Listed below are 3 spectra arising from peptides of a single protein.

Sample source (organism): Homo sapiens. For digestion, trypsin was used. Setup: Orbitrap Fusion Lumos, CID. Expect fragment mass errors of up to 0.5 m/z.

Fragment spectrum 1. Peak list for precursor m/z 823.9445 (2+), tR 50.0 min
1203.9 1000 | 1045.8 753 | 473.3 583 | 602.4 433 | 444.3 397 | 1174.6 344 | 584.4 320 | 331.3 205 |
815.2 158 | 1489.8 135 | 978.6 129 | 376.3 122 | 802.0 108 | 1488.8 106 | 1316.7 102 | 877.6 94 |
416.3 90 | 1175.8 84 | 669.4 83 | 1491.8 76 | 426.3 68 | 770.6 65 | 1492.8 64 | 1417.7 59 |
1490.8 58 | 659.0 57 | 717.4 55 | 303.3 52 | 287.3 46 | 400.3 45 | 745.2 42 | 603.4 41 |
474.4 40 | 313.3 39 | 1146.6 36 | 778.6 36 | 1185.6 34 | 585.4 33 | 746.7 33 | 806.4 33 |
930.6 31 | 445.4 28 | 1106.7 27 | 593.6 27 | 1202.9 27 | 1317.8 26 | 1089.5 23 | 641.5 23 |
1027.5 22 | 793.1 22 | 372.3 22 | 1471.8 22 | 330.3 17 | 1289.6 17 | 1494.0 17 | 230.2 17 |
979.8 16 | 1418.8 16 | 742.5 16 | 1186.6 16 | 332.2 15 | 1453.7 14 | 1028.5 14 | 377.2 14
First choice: [TMT6plex]-TLPQTC[Carbamidomethyl]DEPK[TMT6plex] - 99%
What each peak is: a1+ 303.3 | b1+ 331.3 | y1+ 376.3 | y1+ iso1 377.2 | a2+ 416.3 | b2-H2O+ 426.3 | b2+ 444.3 | b2+ iso1 445.4 | y2+ 473.3 | y2+ iso1 474.4 | y3-H2O+ 584.4 | y3+ 602.4 | y3+ iso1 603.4 | a4+ 641.5 | y9++ 659.0 | b4+ 669.4 | y4+ 717.4 | b5+ 770.6 | p-H2O++ 815.2 | y5+ 877.6 | b6+ 930.6 | y6+ 978.6 | y6+ iso1 979.8 | b7-H2O+ 1027.5 | b7+ 1045.8 | y7-NH3+ 1089.5 | y7+ 1106.7 | a8+ 1146.6 | b8+ 1174.6 | b8+ iso1 1175.8 | y8-H2O+ 1185.6 | y8+ 1203.9 | y9+ 1316.7 | y9+ iso1 1317.8

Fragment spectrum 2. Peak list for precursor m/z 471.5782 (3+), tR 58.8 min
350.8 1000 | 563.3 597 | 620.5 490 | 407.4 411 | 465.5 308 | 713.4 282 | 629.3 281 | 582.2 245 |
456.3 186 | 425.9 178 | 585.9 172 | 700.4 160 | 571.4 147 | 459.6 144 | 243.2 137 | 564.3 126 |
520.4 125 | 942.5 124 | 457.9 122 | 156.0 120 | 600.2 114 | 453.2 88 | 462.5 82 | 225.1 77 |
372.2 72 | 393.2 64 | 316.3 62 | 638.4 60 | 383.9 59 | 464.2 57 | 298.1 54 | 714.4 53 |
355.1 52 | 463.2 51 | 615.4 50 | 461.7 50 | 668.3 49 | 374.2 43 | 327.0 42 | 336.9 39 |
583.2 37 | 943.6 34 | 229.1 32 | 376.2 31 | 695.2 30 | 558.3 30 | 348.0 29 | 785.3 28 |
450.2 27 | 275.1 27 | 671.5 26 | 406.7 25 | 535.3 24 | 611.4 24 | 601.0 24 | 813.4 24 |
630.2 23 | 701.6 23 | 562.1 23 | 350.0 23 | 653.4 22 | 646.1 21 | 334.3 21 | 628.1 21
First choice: [TMT6plex]-SFVHLEPMSH - 99%
What each peak is: y1+ 156.0 | y2-H2O+ 225.1 | y2+ 243.2 | b4++ 350.8 | y3+ 374.2 | b5++ 407.4 | y7++ 425.9 | y4-H2O+ 453.2 | b2+ 464.2 | p-H2O+++ 465.5 | b7++ 520.4 | a3+ 535.3 | b3+ 563.3 | b3+ iso1 564.3 | b8++ 585.9 | y5+ 600.2 | y5+ iso1 601.0 | b9-H2O++ 620.5 | b9++ 629.3 | b4+ 700.4 | b4+ iso1 701.6 | y6+ 713.4 | y6+ iso1 714.4 | b5+ 813.4 | b6+ 942.5 | b6+ iso1 943.6

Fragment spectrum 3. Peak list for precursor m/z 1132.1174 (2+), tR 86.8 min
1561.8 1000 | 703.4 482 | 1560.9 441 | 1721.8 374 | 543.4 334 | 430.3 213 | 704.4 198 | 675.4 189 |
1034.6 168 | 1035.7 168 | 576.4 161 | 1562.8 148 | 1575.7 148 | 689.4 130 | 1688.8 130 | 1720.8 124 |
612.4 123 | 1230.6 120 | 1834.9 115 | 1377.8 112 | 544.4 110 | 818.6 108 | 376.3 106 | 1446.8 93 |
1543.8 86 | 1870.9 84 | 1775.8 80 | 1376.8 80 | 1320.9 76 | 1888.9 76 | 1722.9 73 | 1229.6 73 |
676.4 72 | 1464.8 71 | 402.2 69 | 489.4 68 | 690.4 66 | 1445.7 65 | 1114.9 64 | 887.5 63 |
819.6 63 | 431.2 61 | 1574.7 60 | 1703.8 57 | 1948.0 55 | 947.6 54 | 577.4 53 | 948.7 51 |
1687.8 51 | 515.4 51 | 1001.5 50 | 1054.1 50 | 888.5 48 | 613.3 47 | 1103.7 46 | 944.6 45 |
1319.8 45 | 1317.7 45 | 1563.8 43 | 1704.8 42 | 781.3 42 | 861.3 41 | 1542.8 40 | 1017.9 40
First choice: [TMT6plex]-SLLC[Carbamidomethyl]PSGGEVSEELSLK[TMT6plex] - 99%
What each peak is: y1+ 376.3 | a2+ 402.2 | b2+ 430.3 | b2+ iso1 431.2 | y2+ 489.4 | a3+ 515.4 | b3+ 543.4 | b3+ iso1 544.4 | y3+ 576.4 | y3+ iso1 577.4 | a4+ 675.4 | y4+ 689.4 | y4+ iso1 690.4 | b4+ 703.4 | b4+ iso1 704.4 | y5+ 818.6 | y5+ iso1 819.6 | b6+ 887.5 | b7+ 944.6 | y6+ 947.6 | b8+ 1001.5 | y7+ 1034.6 | b10+ 1229.6 | y10+ 1319.8 | y11+ 1376.8 | y12-NH3+ 1446.8 | y13-H2O+ 1542.8 | y13-NH3+ 1543.8 | y13+ 1560.9 | b13+ 1574.7 | b14+ 1687.8 | y14-NH3+ 1703.8 | y14-NH3+ iso1 1704.8 | y14+ 1720.8 | b16-NH3+ 1870.9

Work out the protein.
Alpha-2-macroglobulin (A2M, P01023).

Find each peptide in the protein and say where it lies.
SFVHLEPMSH (457-466), SLLCPSGGEVSEELSLK (918-934), TLPQTCDEPK (1347-1356).

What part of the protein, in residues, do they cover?
Covered residues: 37/1474 (3%).